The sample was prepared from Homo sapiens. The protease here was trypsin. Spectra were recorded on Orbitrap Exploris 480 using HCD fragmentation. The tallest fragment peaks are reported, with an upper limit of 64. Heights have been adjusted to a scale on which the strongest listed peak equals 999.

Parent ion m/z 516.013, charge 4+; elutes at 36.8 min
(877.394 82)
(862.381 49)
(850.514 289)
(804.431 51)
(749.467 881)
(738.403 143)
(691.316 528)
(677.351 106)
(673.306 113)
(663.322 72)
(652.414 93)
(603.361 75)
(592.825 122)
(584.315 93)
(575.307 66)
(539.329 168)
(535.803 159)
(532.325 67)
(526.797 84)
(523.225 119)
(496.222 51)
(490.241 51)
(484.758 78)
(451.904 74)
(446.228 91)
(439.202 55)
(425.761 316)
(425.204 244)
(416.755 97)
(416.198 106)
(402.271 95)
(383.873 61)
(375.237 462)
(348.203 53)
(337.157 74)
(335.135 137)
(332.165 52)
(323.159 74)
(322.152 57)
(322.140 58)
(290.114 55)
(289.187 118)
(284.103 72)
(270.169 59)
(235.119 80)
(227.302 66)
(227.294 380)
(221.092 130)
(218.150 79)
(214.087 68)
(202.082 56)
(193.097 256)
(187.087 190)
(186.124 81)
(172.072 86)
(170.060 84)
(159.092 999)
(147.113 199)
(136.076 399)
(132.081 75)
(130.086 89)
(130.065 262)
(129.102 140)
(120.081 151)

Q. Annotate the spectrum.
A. y1 +K 147.113 | y2 +A 218.150 | y3 +A 289.187 | y4 +I 402.271 | y5 +H 539.329 | y5(2+) 270.169 | y6 +L 652.414 | y7 +P 749.467 | y7(2+) 375.237 | y8 +T 850.514 | y8(2+) 425.761 | y10(2+) +GY 535.803 | y11(2+) +N 592.825 | b3 +GGS 202.082 | b6 +PHS 523.225 | b8 +PA 691.316 | b9 +W 877.394 | b9(2+) 439.202 | b10(2+) +N 496.222 | y1-H2O 129.102 | y1-NH3 130.086 | y8-H2O(2+) 416.755 | y10-H2O(2+) 526.797 | y11-NH3(2+) 584.315 | y12-NH3(2+) 677.351 | b8-H2O 673.306 | b8-H2O(2+) 337.157 | a8 663.322 | internal-NG 172.072 | internal-GY-CO 193.097 | internal-GY 221.092 | internal-PH 235.119 | internal-GYT 322.140 | internal-SPH 322.152 | internal-NGY 335.135 | internal-PLH 348.203 | internal-PHSPA 490.241 | internal-PLHIA 532.325 | internal-PLHIAA 603.361 | imm(Y) 136.076 | imm(W) 159.092

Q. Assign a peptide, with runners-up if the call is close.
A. {"GGSPHSPAWNGYTPLHIAAK": "very high"}

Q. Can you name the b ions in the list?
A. b3, b6, b8, b9 and b10.

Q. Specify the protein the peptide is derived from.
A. Ankyrin-1 (ANK1, P16157), residues 592 to 611.

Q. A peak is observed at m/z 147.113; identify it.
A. The peak at m/z 147.113 is y1: the last residue (K), charge 1+.

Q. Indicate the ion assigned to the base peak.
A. The signal at m/z 159.092 is annotated imm(W): the immonium ion of tryptophan.